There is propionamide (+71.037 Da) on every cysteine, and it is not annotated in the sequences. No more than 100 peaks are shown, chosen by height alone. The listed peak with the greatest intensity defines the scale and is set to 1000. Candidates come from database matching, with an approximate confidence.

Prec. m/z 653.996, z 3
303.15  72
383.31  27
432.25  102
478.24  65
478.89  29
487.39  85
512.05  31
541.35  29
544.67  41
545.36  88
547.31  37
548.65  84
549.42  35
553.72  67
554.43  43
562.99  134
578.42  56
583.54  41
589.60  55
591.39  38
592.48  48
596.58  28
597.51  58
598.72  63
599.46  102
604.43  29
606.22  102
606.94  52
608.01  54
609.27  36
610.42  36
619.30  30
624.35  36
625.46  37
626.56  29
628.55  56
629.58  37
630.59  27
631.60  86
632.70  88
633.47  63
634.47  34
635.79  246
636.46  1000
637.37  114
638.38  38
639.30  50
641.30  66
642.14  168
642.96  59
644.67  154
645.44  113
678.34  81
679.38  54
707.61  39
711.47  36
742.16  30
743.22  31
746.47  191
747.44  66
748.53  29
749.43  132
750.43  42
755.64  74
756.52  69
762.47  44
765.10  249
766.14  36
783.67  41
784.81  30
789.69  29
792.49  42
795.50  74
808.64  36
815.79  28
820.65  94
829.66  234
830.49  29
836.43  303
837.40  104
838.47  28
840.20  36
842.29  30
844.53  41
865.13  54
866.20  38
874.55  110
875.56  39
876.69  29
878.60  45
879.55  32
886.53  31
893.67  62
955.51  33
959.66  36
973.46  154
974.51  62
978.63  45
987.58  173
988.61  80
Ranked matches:
1. RLITFDQLHSAMDEQR (prob. 99%)
Elemental formula: C83H134N26O27S
Intensity explained: 36%
Bond coverage: 10 of 15
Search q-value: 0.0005
Identified fragments: 303.15 -> y2; 383.31 -> b3; 432.25 -> y3; 487.39 -> y8++; 547.31 -> y4; 562.99 -> b9++; 642.14 -> b11++; 678.34 -> y5; 746.47 -> b6; 747.44 -> b6 M+1; 749.43 -> y6; 750.43 -> y6 M+1; 765.10 -> b13++; 820.65 -> b14-H2O++; 829.66 -> b14++; 836.43 -> y7; 837.40 -> y7 M+1; 874.55 -> b7; 875.56 -> b7 M+1; 973.46 -> y8; 974.51 -> y8 M+1; 987.58 -> b8; 988.61 -> b8 M+1

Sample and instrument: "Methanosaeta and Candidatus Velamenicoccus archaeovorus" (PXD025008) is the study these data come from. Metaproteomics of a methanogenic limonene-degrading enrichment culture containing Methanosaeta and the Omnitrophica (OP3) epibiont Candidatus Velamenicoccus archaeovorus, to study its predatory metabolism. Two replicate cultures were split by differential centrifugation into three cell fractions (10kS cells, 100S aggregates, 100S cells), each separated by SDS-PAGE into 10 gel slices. Sample details: run type: fraction series; organism: Methanosaeta and Candidatus Velamenicoccus archaeovorus (enrichment culture); material: cells; medium: methanogenic medium with limonene as carbon source; fraction: gel slice 10. Proteolytic enzyme: trypsin. MS/MS on LTQ Orbitrap Velos, fragmentation by CID. The fragment scans are low resolution (about ±0.5 m/z).